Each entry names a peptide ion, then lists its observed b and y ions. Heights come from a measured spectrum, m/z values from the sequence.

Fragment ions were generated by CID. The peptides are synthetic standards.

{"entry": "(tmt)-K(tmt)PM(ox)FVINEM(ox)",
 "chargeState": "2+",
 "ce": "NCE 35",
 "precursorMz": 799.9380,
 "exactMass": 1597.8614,
 "mz": [409.139, 522.223, 539.330, 587.428, 595.872, 621.291, 652.894, 717.415, 768.360, 1012.448, 1077.653, 1190.737],
 "ab": [1, 1, 4, 8, 6, 4, 7, 16, 100, 4, 3, 3],
 "annotation": ["y3", "y4", "b5++", "b1", "b6++", "y5", "b7++", "b8++", "y6", "y8", "b5", "b6"]}

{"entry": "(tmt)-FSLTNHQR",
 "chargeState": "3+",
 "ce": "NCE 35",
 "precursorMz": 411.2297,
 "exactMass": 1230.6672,
 "mz": [175.119, 220.622, 277.643, 303.178, 328.167, 377.239, 384.709, 428.225, 440.236, 464.271, 465.256, 529.285, 554.279, 577.355, 655.327, 678.402, 792.445],
 "ab": [20, 37, 24, 71, 20, 5, 22, 2, 73, 41, 51, 29, 100, 39, 27, 15, 15],
 "annotation": ["y1", "y3++", "y4++", "y2", "y5++", "b1", "y6++", "y7++", "y3", "b2", "b6++", "b7++", "y4", "b3", "y5", "b4", "b5"]}

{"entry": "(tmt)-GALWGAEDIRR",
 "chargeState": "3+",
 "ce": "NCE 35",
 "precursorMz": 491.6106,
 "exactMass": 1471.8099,
 "mz": [166.114, 175.119, 222.656, 280.169, 287.192, 331.220, 344.690, 358.229, 380.209, 408.720, 444.304, 471.313, 501.759, 558.301, 559.331, 593.820, 649.856, 657.392, 688.374, 714.414, 759.411, 785.451, 816.432, 914.493, 1029.520, 1142.604],
 "ab": [1, 29, 100, 24, 3, 3, 7, 16, 9, 14, 9, 61, 7, 4, 11, 3, 90, 32, 6, 33, 2, 13, 4, 13, 52, 2],
 "annotation": ["y2++", "y1", "y3++", "y4++", "b1", "y2", "y5++", "b2", "y6++", "y7++", "y3", "b3", "y8++", "y9++", "y4", "y10++", "b10++", "b4", "y5", "b5", "y6", "b6", "y7", "b7", "b8", "b9"]}

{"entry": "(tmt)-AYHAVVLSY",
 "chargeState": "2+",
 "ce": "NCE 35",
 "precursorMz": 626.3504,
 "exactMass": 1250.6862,
 "mz": [269.113, 301.207, 336.687, 382.197, 386.221, 435.755, 464.271, 481.266, 492.297, 535.813, 601.330, 672.367, 771.435, 870.503, 983.588],
 "ab": [5, 8, 23, 3, 55, 100, 3, 3, 51, 39, 4, 6, 20, 19, 3],
 "annotation": ["y2", "b1", "b4++", "y3", "b5++", "b6++", "b2", "y4", "b7++", "b8++", "b3", "b4", "b5", "b6", "b7"]}

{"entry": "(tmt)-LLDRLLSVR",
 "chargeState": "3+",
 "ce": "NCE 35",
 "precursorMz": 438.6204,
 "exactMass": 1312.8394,
 "mz": [175.119, 237.655, 274.187, 343.254, 361.219, 364.237, 372.248, 420.779, 456.338, 474.303, 477.321, 486.303, 520.837, 570.371, 571.365, 587.388],
 "ab": [10, 1, 1, 4, 12, 23, 100, 2, 6, 14, 5, 5, 24, 28, 52, 14],
 "annotation": ["y1", "y4++", "y2", "b1", "y3", "b4++", "y6++", "b5++", "b2", "y4", "b6++", "y8++", "b7++", "b8++", "b3", "y5"]}

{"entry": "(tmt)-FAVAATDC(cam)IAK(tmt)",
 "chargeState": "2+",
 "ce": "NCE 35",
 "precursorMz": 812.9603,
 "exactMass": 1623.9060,
 "mz": [376.276, 377.239, 447.313, 448.276, 468.755, 539.792, 547.344, 560.397, 589.326, 618.381, 624.845, 689.418, 720.428, 790.466, 835.455, 905.493, 936.502, 1007.539, 1065.524, 1078.576, 1177.645, 1178.608, 1248.682, 1249.645],
 "ab": [27, 41, 30, 71, 1, 1, 76, 11, 1, 66, 3, 43, 100, 35, 24, 75, 51, 65, 14, 97, 36, 32, 34, 37],
 "annotation": ["y1", "b1", "y2", "b2", "y6++", "y8++", "b3", "y3", "y9++", "b4", "y10++", "b5", "y4", "b6", "y5", "b7", "y6", "y7", "b8", "y8", "y9", "b9", "y10", "b10"]}

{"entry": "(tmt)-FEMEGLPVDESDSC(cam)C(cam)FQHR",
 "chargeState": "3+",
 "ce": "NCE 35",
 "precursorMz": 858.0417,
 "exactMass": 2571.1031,
 "mz": [312.178, 377.239, 440.236, 497.703, 506.281, 555.216, 587.305, 598.732, 637.322, 663.254, 720.767, 747.336, 766.364, 770.301, 818.828, 823.386, 903.880, 907.366, 936.470, 968.402, 994.398, 1033.523, 1098.443, 1109.425, 1132.591, 1196.457, 1199.503, 1247.618, 1325.500, 1376.661, 1440.527, 1463.693, 1539.595, 1578.719, 1636.648],
 "ab": [10, 4, 6, 18, 6, 3, 15, 9, 4, 12, 16, 16, 12, 6, 55, 42, 6, 13, 100, 3, 16, 3, 6, 12, 13, 15, 10, 12, 7, 4, 10, 3, 4, 6, 4],
 "annotation": ["y2", "b1", "y3", "y7++", "b2", "y8++", "y4", "y9++", "b3", "y10++", "y11++", "y5", "b4", "y12++", "y13++", "b5", "y15++", "y6", "b6", "y16++", "y7", "b7", "y18++", "y8", "b8", "y9", "b18++", "b9", "y10", "b10", "y11", "b11", "y12", "b12", "y13"]}

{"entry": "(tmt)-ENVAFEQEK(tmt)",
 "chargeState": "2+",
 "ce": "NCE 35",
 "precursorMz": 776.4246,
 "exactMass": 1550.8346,
 "mz": [359.213, 376.276, 473.256, 505.318, 572.324, 633.377, 643.361, 762.419, 790.430, 909.488, 919.472, 980.525, 1047.531, 1079.593, 1176.573, 1193.636],
 "ab": [40, 100, 60, 30, 70, 70, 70, 90, 40, 70, 60, 100, 20, 30, 30, 30],
 "annotation": ["b1", "y1", "b2", "y2", "b3", "y3", "b4", "y4", "b5", "y5", "b6", "y6", "b7", "y7", "b8", "y8"]}

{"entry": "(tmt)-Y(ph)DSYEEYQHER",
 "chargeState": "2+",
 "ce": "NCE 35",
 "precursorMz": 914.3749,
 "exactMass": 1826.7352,
 "mz": [304.162, 431.196, 441.220, 473.200, 569.279, 577.249, 588.227, 675.259, 732.342, 762.798, 827.319, 838.322, 861.385, 967.365, 990.428, 1096.407, 1153.491, 1240.523, 1259.471, 1355.550, 1387.529, 1524.588, 1653.631],
 "ab": [3, 1, 13, 8, 12, 2, 98, 6, 50, 3, 20, 9, 38, 31, 14, 39, 11, 100, 17, 8, 18, 3, 15],
 "annotation": ["y2", "y6++", "y3", "b1", "y4", "y8++", "b2", "b3", "y5", "b9++", "b10++", "b4", "y6", "b5", "y7", "b6", "y8", "y9", "b7", "y10", "b8", "b9", "b10"]}

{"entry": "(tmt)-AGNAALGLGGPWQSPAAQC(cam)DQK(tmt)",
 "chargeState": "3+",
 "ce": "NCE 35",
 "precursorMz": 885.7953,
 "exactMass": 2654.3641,
 "mz": [301.207, 358.229, 376.276, 390.200, 454.229, 472.272, 489.747, 504.334, 525.266, 543.309, 573.792, 614.346, 617.308, 619.361, 681.338, 727.430, 774.377, 779.392, 784.451, 822.904, 851.414, 897.536, 907.451, 936.467, 954.557, 964.978, 978.488, 1011.578, 1021.520, 1049.525, 1057.039, 1092.557, 1108.631, 1146.578, 1149.579, 1178.089, 1233.609, 1294.711, 1361.668, 1422.769, 1509.801, 1677.891, 1748.928],
 "ab": [3, 2, 32, 1, 4, 5, 5, 13, 2, 7, 50, 18, 41, 11, 15, 42, 7, 36, 24, 38, 34, 65, 27, 6, 38, 15, 24, 60, 11, 7, 4, 3, 3, 100, 3, 2, 59, 17, 5, 20, 21, 1, 2],
 "annotation": ["b1", "b2", "y1", "y4++", "y5++", "b3", "y6++", "y2", "y7++", "b4", "y8++", "b5", "y9++", "y3", "y10++", "b6", "y11++", "y4", "b7", "y12++", "y13++", "b8", "y5", "y15++", "b9", "y16++", "y6", "b10", "y17++", "y7", "y18++", "y19++", "b11", "y8", "y20++", "y21++", "y9", "b12", "y10", "b13", "b14", "b16", "b17"]}

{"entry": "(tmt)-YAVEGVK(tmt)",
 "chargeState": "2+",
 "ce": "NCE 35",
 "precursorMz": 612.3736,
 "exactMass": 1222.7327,
 "mz": [331.208, 376.276, 393.234, 416.260, 464.271, 475.344, 532.366, 563.339, 661.408, 692.382, 749.403, 760.477, 831.514, 848.472],
 "ab": [1, 73, 53, 2, 69, 14, 100, 73, 70, 83, 22, 55, 76, 41],
 "annotation": ["y4++", "y1", "b1", "y6++", "b2", "y2", "y3", "b3", "y4", "b4", "b5", "y5", "y6", "b6"]}